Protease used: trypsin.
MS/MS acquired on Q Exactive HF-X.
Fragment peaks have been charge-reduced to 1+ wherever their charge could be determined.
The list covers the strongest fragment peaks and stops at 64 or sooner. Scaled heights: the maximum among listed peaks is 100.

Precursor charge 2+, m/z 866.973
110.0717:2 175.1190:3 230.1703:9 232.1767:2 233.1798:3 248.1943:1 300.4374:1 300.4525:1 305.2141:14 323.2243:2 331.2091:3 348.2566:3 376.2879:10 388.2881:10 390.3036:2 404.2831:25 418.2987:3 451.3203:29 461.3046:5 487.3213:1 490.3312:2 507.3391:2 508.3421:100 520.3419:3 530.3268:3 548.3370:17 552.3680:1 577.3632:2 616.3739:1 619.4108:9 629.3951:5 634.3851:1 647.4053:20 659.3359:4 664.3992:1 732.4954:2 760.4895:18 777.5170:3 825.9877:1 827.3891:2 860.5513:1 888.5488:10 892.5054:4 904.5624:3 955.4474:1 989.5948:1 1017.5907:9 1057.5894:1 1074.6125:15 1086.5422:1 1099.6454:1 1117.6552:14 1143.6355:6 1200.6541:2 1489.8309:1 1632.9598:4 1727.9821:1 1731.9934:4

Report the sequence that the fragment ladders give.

From precursor m/z 866.973 and charge 2+, the neutral mass comes to 1731.931 Da.

From the C-terminus, the y series, with water plus one proton (19.018) as its origin:
y1 451.3203: +432.3025 = K(+304.21)
y2 508.3421: +57.0218 = G
y3 659.3359: +150.9938 = C(+47.98)
y(n) 1086.5422: +427.2063 = an unresolved gap
MH+ - last y ion: 646.40 = possibly R + W, after taking off the terminal +304.21 (order not shown)

Beginning at a proton (1.007), read the b ions from the N-terminus:
b1 404.2831: +403.2758 = V with the terminal +304.21
b2 461.3046: +57.0215 = G
b3 548.3370: +87.0324 = S
b4 647.4053: +99.0683 = V
b5 760.4895: +113.0842 = L/I
b6 888.5488: +128.0593 = Q
b7 1017.5907: +129.0419 = E
b8 1074.6125: +57.0218 = G
Last b -> MH+ - H2O (whole peptide): 640.32 = an unresolved gap

(+304.21)-VGSVLQEGC(+47.98)GK(+304.21), calculated mass 1731.932 Da, is the peptide that was matched. These steps cannot tell L from I.

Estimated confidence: highly likely, 90%
Ion assignments: 305.2141 tag ion; 376.2879 a1; 404.2831 b1; 451.3203 y1; 461.3046 b2; 490.3312 y2-H2O; 508.3421 y2; 520.3419 a3; 530.3268 b3-H2O; 548.3370 b3; 619.4108 a4; 629.3951 b4-H2O; 647.4053 b4; 659.3359 y3; 732.4954 a5; 760.4895 b5; 827.3891 y5-H2O; 860.5513 a6; 888.5488 b6; 955.4474 y6-H2O; 989.5948 a7; 1017.5907 b7; 1057.5894 b8-NH3; 1074.6125 b8; 1086.5422 y7